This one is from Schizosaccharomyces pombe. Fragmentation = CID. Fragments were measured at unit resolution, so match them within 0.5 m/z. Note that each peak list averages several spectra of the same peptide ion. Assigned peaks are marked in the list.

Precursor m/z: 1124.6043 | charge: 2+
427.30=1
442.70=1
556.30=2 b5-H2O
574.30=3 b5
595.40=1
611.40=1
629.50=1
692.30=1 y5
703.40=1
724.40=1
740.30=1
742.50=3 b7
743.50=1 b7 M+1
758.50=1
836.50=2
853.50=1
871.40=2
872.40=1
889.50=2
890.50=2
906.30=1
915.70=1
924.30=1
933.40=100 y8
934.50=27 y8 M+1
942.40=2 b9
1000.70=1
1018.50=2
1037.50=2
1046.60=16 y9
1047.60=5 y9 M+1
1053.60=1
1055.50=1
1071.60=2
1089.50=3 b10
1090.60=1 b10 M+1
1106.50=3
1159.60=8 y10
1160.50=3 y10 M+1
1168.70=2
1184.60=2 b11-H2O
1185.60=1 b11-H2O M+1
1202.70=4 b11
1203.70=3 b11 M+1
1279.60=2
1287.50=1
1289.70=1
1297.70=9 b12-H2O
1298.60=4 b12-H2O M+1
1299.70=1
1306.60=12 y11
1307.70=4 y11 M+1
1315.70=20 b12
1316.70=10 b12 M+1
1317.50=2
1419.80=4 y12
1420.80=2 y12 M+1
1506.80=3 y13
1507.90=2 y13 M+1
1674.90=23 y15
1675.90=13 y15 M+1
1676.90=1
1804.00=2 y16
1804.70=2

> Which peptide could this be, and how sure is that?
* FPSLEPASLFLIPGSFLQER | 99%

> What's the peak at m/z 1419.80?
Ion: y12. m/z: 1419.80. Corresponds to the last 12 residues (LFLIPGSFLQER), charge 1+.

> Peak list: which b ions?
b5, b7, b9, b10, b11 and b12.

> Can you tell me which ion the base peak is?
m/z 933.40, ion y8, the last 8 residues (PGSFLQER), charge 1+.